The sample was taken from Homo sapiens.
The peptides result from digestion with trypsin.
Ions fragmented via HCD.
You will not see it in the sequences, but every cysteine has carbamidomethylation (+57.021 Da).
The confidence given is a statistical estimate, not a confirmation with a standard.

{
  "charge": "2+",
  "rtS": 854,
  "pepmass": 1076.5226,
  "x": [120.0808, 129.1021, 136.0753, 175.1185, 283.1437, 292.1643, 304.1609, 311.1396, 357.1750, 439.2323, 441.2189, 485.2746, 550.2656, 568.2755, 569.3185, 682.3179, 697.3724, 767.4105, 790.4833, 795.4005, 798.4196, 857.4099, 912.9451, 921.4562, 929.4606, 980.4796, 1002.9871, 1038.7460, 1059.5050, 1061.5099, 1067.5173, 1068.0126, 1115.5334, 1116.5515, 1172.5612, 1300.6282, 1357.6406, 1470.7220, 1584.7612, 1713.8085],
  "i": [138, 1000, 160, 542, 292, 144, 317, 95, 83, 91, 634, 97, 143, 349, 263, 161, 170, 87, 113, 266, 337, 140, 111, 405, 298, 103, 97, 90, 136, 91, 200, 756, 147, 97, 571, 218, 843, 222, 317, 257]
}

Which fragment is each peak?
* 120.08 = immonium F
* 136.08 = immonium Y
* 175.12 = y1
* 283.14 = a2
* 292.16 = internal-YK
* 304.16 = y2
* 311.14 = b2
* 357.18 = internal-ENL
* 439.23 = b3
* 441.22 = y3
* 550.27 = b4-H2O
* 568.28 = b4
* 569.32 = y4
* 682.32 = b5
* 697.37 = y5
* 767.41 = a6
* 795.40 = b6
* 798.42 = y6
* 857.41 = y14^2
* 912.95 = y15-NH3^2
* 921.46 = y15^2
* 929.46 = y7
* 980.48 = b8
* 1002.99 = y16^2
* 1067.52 = p-H2O^2
* 1068.01 = p-NH3^2
* 1115.53 = y8
* 1172.56 = y9
* 1300.63 = y10
* 1357.64 = y11
* 1470.72 = y12
* 1584.76 = y13
* 1713.81 = y14

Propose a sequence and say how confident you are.
FYKENLGQGWMTQKHER
Confidence in the match: 99%

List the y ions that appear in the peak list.
y1, y2, y3, y4, y5, y6, y7, y8, y9, y10, y11, y12, y13, y14, y15 and y16.